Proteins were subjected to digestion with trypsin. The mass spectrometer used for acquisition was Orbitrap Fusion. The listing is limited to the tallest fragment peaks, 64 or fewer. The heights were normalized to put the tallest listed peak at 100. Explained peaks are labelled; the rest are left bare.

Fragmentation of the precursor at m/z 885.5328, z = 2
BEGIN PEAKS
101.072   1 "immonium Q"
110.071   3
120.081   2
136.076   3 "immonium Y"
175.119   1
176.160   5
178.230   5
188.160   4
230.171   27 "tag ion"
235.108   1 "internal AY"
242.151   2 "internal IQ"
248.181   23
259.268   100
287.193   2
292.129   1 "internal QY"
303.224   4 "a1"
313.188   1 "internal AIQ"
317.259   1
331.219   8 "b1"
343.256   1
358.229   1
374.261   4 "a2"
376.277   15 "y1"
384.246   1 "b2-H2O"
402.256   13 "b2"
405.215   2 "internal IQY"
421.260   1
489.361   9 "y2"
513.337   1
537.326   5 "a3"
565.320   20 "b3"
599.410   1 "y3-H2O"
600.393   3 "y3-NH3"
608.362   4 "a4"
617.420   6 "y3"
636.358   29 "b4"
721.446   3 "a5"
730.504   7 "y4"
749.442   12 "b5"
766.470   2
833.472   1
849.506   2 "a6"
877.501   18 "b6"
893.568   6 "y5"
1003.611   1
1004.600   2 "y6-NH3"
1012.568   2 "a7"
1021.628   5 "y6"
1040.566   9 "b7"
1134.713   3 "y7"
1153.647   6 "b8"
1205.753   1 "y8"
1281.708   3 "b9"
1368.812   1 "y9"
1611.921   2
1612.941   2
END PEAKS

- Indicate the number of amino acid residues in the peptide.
  11 amino acid residues.

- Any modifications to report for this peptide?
  The answer is yes: a TMT 6/10/11-plex tag on the N-terminus and a TMT 6/10/11-plex tag on K11.

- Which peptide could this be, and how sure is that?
  [TMT6plex]-TAYAIQYLQLK[TMT6plex] 99%

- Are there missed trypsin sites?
  None present.

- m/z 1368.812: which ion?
  m/z 1368.812 represents y9, namely the last 9 residues (YAIQYLQLK), charge 1+.

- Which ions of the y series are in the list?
  y1, y2, y3, y4, y5, y6, y7, y8 and y9.

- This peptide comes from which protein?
  ADP-ribose pyrophosphatase (nudF, P54570), residues 168 to 178.